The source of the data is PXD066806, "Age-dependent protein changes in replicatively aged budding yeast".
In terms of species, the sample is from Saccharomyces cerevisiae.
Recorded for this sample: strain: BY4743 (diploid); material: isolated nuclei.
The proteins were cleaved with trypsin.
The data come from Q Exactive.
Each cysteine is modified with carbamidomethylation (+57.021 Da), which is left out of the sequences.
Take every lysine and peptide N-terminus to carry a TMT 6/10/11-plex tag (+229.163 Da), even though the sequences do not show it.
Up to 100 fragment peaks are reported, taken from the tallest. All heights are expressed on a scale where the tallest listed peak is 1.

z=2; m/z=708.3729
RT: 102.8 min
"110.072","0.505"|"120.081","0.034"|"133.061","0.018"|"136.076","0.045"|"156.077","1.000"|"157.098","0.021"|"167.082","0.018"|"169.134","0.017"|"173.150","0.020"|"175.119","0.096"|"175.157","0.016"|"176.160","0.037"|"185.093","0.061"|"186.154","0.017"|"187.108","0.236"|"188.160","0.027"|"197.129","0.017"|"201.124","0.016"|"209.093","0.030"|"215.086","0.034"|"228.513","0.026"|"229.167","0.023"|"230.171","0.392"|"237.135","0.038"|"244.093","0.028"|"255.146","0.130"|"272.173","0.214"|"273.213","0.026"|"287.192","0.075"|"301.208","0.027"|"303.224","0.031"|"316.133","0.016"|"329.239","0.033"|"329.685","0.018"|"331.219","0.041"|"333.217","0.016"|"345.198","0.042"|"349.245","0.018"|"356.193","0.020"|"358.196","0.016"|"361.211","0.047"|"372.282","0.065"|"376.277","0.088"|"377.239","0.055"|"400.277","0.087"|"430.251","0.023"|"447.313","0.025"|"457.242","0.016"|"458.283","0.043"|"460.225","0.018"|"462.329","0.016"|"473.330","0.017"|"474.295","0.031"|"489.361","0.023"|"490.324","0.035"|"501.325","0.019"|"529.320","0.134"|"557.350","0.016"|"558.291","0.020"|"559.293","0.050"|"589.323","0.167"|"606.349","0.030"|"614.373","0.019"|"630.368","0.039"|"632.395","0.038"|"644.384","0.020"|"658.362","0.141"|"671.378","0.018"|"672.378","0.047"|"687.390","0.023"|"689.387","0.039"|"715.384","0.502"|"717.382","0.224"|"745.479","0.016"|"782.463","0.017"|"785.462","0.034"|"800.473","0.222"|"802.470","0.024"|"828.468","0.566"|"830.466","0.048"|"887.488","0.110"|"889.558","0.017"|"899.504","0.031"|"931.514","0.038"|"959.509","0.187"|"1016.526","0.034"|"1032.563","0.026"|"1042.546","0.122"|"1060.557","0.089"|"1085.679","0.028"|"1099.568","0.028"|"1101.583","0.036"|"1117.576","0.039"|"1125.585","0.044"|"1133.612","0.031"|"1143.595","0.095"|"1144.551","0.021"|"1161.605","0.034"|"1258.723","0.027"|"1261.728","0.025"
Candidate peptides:
1. MLDQIGVDQPA (prob. 80%)
Peak labels:
187.108: y2+ +PA
361.211: b1+ +M
474.295: b2+ +L
589.323: b3+ +D
717.382: b4+ +Q
830.466: b5+ +I
887.488: b6+ +G
1101.583: b8+ +VD
333.217: a1+
689.387: a4+
802.470: a5+
230.171: whole tag